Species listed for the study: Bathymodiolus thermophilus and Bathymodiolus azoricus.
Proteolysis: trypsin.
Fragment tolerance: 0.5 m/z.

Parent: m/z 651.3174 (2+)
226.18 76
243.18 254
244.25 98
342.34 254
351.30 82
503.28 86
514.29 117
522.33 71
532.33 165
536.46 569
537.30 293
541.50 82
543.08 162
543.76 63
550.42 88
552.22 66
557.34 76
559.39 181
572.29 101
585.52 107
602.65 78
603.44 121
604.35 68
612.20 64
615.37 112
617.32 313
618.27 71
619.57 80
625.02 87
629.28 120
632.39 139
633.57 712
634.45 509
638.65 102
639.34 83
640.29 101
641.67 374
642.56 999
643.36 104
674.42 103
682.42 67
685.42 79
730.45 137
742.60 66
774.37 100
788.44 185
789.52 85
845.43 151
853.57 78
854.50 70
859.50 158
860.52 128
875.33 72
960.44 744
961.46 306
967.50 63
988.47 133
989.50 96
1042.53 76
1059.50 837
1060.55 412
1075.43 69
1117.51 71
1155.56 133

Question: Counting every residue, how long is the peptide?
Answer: 11 residues.

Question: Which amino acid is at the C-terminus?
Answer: Lysine, i.e. K.

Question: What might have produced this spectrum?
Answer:
  NQVDDINNEIK - 99%

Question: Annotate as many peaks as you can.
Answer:
y4 503.28
y5 617.32
y6 730.45
y7 845.43
y8 960.44
y9 1059.50
b5 572.29
b6 685.42
b10 1155.56
b2-NH3 226.18
b2 or y2-NH3 243.18
parent-H2O++ 642.56
y5 isotope 618.27
y8 isotope 961.46
y9 isotope 1060.55